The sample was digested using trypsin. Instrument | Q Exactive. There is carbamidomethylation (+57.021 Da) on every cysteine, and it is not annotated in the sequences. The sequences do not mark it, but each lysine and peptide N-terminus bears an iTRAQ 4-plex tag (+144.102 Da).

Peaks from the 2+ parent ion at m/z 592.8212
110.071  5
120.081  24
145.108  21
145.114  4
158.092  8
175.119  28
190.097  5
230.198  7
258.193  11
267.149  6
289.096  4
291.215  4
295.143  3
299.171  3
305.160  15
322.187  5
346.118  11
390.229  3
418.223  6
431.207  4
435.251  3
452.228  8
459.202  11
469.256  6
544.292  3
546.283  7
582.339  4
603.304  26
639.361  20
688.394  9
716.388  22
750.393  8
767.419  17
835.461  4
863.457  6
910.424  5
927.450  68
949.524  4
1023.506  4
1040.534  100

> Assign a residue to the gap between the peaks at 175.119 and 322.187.
Difference 147.068, in line with phenylalanine (F) (residue mass 147.068).

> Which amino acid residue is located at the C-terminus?
It is arginine (R).

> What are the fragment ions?
y1+ +R at 175.119 | y2+ +F at 322.187 | y3+ +F at 469.256 | y4+ +L at 582.339 | y5+ +G at 639.361 | y6+ +Q at 767.419 | y7+ +C at 927.450 | b1+ +L at 258.193 | b2+ +C at 418.223 | b3+ +Q at 546.283 | b4+ +G at 603.304 | b5+ +L at 716.388 | b6+ +F at 863.457 | y1-NH3+ at 158.092 | y2-NH3+ at 305.160 | y3-NH3+ at 452.228 | y6-NH3+ at 750.393 | y7-NH3+ at 910.424 | a1+ at 230.198 | a2+ at 390.229 | a5+ at 688.394 | a6+ at 835.461 | int. FF-CO at 267.149 | int. CQ at 289.096 | int. FF at 295.143 | int. QGL at 299.171 | int. CQG at 346.118 | int. CQGL at 459.202 | Imm-F at 120.081 | whole tag at 145.108

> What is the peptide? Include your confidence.
- LCQGLFFR | near certain, 99%

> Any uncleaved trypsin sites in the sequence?
Count: 0.

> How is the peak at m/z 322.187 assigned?
Peak at m/z 322.187, assigned y2+: the last 2 residues (FR), charge 1+.

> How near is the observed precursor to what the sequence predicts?
m/z (calc) = 592.8220; error = -1.3 ppm.

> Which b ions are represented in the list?
b1, b2, b3, b4, b5 and b6.